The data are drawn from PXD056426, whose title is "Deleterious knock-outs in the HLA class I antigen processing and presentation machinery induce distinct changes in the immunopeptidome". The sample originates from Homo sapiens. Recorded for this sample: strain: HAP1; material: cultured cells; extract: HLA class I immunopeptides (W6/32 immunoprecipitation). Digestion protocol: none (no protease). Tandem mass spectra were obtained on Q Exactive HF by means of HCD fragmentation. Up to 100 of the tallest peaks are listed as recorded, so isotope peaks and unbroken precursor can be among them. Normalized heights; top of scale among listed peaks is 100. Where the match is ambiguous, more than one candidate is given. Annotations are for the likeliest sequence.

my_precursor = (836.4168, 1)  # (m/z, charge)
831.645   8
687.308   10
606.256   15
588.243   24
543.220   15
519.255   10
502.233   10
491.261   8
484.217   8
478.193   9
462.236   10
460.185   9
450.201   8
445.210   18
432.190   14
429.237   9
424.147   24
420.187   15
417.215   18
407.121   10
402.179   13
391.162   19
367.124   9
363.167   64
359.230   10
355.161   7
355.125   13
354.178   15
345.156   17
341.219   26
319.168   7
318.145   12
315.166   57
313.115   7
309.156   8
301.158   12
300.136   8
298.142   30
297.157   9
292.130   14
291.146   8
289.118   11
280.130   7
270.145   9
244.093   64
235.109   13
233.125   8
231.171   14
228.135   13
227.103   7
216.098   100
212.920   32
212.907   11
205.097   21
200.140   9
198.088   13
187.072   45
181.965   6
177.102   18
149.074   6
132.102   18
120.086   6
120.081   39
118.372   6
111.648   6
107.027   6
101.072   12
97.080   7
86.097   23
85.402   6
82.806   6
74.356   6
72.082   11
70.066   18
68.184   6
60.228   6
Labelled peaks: 132.102 = y1+ | 231.171 = y2+ | 359.230 = y3+ | 187.072 = b2+ | 244.093 = b3+ | 391.162 = b4+ | 478.193 = b5+ | 606.256 = b6+ | 341.219 = y3-H2O+ | 429.237 = y4-NH3+ | 460.185 = b5-H2O+ | 588.243 = b6-H2O+ | 687.308 = b7-H2O+ | 216.098 = a3+ | 363.167 = a4+ | 450.201 = a5+ | 292.130 = int. GFS | 297.157 = int. SQV-H2O | 315.166 = int. SQV | 420.187 = int. GFSQ | 462.236 = int. FSQV | 72.082 = imm V | 86.097 = imm L/I | 101.072 = imm Q | 120.081 = imm F
Candidate: GEGFSQVL (confident)
Mods: none | Monoisotopic mass: 835.4076 Da | Error: +2.3 ppm | Matched intensity: 52% | Source protein: Kinetochore-associated protein NSL1 homolog (NSL1, Q96IY1) | Location: 198-205 | Precursor neutral mass: 835.410 Da | Residues the ladder does not order: G1-E2